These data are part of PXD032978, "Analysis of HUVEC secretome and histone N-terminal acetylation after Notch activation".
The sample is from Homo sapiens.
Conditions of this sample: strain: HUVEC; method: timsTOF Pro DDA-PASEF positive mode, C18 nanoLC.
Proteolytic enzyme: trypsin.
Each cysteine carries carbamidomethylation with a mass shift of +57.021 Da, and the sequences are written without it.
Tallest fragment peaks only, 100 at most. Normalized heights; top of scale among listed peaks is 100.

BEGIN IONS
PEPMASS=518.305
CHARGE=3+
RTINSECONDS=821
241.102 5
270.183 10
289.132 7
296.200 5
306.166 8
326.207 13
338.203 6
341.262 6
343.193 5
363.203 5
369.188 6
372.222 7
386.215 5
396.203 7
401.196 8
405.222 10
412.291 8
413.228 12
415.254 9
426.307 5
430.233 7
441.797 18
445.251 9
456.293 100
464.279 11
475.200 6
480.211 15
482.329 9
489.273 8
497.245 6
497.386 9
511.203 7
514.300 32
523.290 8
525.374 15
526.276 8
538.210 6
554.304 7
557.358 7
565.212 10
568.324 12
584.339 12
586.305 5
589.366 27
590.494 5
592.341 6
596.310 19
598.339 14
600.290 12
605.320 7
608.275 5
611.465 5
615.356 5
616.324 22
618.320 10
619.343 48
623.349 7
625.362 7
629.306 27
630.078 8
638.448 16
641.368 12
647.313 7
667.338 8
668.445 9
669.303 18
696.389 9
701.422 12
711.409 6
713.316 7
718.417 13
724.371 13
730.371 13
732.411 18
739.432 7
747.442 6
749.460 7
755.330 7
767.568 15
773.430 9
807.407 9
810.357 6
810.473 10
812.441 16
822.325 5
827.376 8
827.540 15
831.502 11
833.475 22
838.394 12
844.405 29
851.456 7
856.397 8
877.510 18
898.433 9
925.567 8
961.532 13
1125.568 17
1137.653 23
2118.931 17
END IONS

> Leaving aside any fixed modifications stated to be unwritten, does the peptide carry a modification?
No.

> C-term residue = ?
Arginine, written R.

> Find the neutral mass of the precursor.
By the relation M = (m/z − 1.00728) × 3, M is 1551.893 Da.

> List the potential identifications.
AKLVILANNCPALR - 0.99

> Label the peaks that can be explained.
b3-NH3: 296.200
b4: 412.291
y4: 456.293
b5: 525.374
y5: 616.324
b6: 638.448
y6: 730.371
y7-NH3: 827.376
y7: 844.405
y8-NH3: 898.433

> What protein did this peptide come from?
Large ribosomal subunit protein eL30 (RPL30, P62888), residues 43 to 56.